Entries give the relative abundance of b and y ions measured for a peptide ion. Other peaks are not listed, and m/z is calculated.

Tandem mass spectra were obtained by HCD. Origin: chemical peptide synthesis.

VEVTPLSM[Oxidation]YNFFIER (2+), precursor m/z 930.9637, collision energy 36
175.119 : 178 [y1]
229.118 : 999 [b2]
304.162 : 79 [y2]
328.187 : 159 [b3]
417.246 : 84 [y3]
429.234 : 64 [b4]
526.287 : 22 [b5]
564.314 : 124 [y4]
568.266 : 7 [y8 2+]
711.382 : 115 [y5]
716.850 : 90 [y11 2+]
767.374 : 6 [y12 2+]
825.425 : 159 [y6]
988.489 : 255 [y7]
1135.524 : 40 [y8]
1222.556 : 142 [y9]
1335.640 : 39 [y10]
1432.693 : 84 [y11]

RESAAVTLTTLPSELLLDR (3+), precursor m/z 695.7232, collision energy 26
175.119 : 23 [y1]
290.146 : 16 [y2]
358.190 : 40 [b7 2+]
403.230 : 25 [y3]
414.732 : 68 [b8 2+]
465.256 : 50 [b9 2+]
471.766 : 210 [y8 2+]
515.257 : 10 [b5]
515.780 : 9 [b10 2+]
516.314 : 23 [y4]
528.308 : 39 [y9 2+]
572.322 : 6 [b11 2+]
578.832 : 3 [y10 2+]
614.326 : 55 [b6]
629.398 : 18 [y5]
685.898 : 5 [y12 2+]
715.373 : 85 [b7]
728.886 : 4 [b14 2+]
758.441 : 17 [y6]
785.428 : 5 [b15 2+]
828.457 : 74 [b8]
845.473 : 32 [y7]
929.505 : 32 [b9]
942.525 : 999 [y8]
1030.553 : 78 [b10]
1055.609 : 76 [y9]
1143.637 : 93 [b11]
1156.657 : 64 [y10]
1257.705 : 44 [y11]

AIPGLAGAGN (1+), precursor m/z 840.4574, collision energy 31
133.061 : 18 [y1]
185.128 : 19 [b2]
190.082 : 53 [y2]
261.119 : 29 [y3]
318.141 : 51 [y4]
339.203 : 454 [b4]
389.178 : 125 [y5]
452.287 : 33 [b5]
502.262 : 37 [y6]
523.324 : 34 [b6]
559.283 : 22 [y7]
580.345 : 21 [b7]
651.382 : 32 [b8]
656.336 : 999 [y8]
708.404 : 10 [b9]
769.420 : 8 [y9]

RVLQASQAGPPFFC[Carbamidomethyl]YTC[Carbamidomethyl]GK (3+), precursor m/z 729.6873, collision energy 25
147.113 : 35 [y1]
204.134 : 41 [y2]
249.163 : 17 [b4 2+]
284.682 : 32 [b5 2+]
328.198 : 41 [b6 2+]
364.165 : 46 [y3]
369.261 : 36 [b3]
392.227 : 68 [b7 2+]
394.657 : 23 [y6 2+]
427.746 : 147 [b8 2+]
456.257 : 141 [b9 2+]
465.213 : 62 [y4]
468.191 : 28 [y7 2+]
497.319 : 83 [b4]
504.783 : 66 [b10 2+]
553.309 : 33 [b11 2+]
568.357 : 94 [b5]
590.252 : 49 [y9 2+]
626.844 : 22 [b12 2+]
628.276 : 43 [y5]
638.778 : 999 [y10 2+]
655.389 : 64 [b6]
667.289 : 135 [y11 2+]
780.393 : 19 [b14 2+]
783.447 : 147 [b7]
788.307 : 95 [y6]
854.484 : 160 [b8]
911.506 : 694 [b9]
935.375 : 102 [y7]
992.464 : 31 [b17 2+]
1082.443 : 36 [y8]
1179.496 : 292 [y9]
1276.549 : 145 [y10]
1333.570 : 103 [y11]
1404.608 : 37 [y12]

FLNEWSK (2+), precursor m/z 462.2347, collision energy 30
147.113 : 61 [y1]
234.145 : 155 [y2]
261.160 : 131 [b2]
375.203 : 21 [b3]
388.701 : 11 [y6 2+]
420.224 : 248 [y3]
504.245 : 9 [b4]
549.267 : 103 [y4]
663.310 : 999 [y5]
690.325 : 3 [b5]
776.394 : 385 [y6]

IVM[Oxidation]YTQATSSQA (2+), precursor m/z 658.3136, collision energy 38
213.160 : 578 [b2]
218.114 : 341 [y2]
305.146 : 165 [y3]
360.195 : 999 [b3]
523.258 : 88 [b4]
624.306 : 127 [b5]
752.365 : 167 [b6]
823.402 : 112 [b7]

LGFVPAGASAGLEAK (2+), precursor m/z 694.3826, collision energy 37
147.113 : 64 [y1]
171.113 : 250 [b2]
218.150 : 179 [y2]
318.181 : 997 [b3]
338.187 : 11 [y7 2+]
347.193 : 97 [y3]
417.250 : 26 [b4]
460.277 : 80 [y4]
486.261 : 198 [y11 2+]
517.298 : 280 [y5]
588.335 : 178 [y6]
675.367 : 235 [y7]
746.404 : 67 [y8]
803.426 : 371 [y9]
874.463 : 307 [y10]
971.516 : 999 [y11]
1070.584 : 30 [y12]
1274.674 : 4 [y14]

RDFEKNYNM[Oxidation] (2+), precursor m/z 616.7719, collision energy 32
166.053 : 765 [y1]
272.135 : 270 [b2]
280.096 : 705 [y2]
395.696 : 188 [b6 2+]
419.204 : 160 [b3]
443.159 : 129 [y3]
477.227 : 549 [b7 2+]
534.249 : 348 [b8 2+]
548.246 : 999 [b4]
557.202 : 53 [y4]
676.341 : 895 [b5]
685.297 : 93 [y5]
790.384 : 738 [b6]
953.448 : 629 [b7]
961.408 : 67 [y7]
1067.490 : 507 [b8]

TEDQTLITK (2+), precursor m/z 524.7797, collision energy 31
147.113 : 93 [y1]
231.098 : 453 [b2]
248.160 : 290 [y2]
346.124 : 73 [b3]
361.245 : 180 [y3]
409.735 : 4 [y7 2+]
474.183 : 21 [b4]
474.256 : 5 [y8 2+]
474.329 : 98 [y4]
575.231 : 19 [b5]
575.376 : 196 [y5]
688.315 : 18 [b6]
703.435 : 153 [y6]
818.462 : 999 [y7]
947.504 : 145 [y8]

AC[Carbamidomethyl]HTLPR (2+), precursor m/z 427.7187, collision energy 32
175.119 : 316 [y1]
232.075 : 74 [b2]
272.172 : 372 [y2]
312.185 : 627 [y5 2+]
385.256 : 209 [y3]
392.200 : 229 [y6 2+]
486.303 : 999 [y4]
623.362 : 715 [y5]

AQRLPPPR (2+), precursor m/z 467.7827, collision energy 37
175.119 : 899 [y1]
200.103 : 130 [b2]
272.172 : 182 [y2]
283.674 : 786 [b5 2+]
332.200 : 168 [b6 2+]
356.204 : 531 [b3]
369.224 : 236 [y3]
466.277 : 999 [y4]
469.288 : 241 [b4]
579.361 : 219 [y5]